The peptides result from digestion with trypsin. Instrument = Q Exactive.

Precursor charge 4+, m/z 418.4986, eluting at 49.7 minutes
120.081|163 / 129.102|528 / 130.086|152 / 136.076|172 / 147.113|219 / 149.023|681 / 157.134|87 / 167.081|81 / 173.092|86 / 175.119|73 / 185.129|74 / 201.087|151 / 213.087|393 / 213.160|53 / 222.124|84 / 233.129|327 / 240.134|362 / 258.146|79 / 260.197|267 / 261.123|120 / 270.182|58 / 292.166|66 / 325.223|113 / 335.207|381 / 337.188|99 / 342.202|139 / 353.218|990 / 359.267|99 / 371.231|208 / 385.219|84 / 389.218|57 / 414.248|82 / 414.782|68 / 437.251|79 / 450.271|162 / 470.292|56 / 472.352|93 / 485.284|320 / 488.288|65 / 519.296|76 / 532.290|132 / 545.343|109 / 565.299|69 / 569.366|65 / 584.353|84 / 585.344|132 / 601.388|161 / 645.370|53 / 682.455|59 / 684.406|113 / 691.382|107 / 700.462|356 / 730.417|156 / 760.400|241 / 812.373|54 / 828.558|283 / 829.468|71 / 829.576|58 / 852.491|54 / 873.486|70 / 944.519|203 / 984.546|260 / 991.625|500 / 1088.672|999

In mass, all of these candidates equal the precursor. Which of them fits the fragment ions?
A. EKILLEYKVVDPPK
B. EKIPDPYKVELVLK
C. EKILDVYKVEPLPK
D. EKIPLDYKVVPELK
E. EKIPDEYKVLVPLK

Answer: B
Matched b and y ions by option: 3 for A, 12 for B, 3 for C, 4 for D and 5 for E.

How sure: high
Matched peaks: 1088.672 = y9, 353.218 = b3-18, 129.102 = y1-18, 991.625 = y8, 213.087 = int PD, 240.134 = b2-18, 700.462 = y6, 233.129 = int PY-28, 828.558 = y7, 260.197 = y2, 147.113 = y1, 371.231 = b3, 136.076 = immonium Y, 450.271 = b4-18, 601.388 = y5, 730.417 = int PYKVEL, 130.086 = y1-17, 342.202 = int VEL, 261.123 = int PY, 359.267 = y3, 472.352 = y4, 414.248 = precursor-17^4, 258.146 = b2, 565.299 = b5-18, 414.782 = y7^2, 292.166 = int YK, 488.288 = int PYKV, 682.455 = y6-18, 389.218 = int PYK, 213.160 = int LV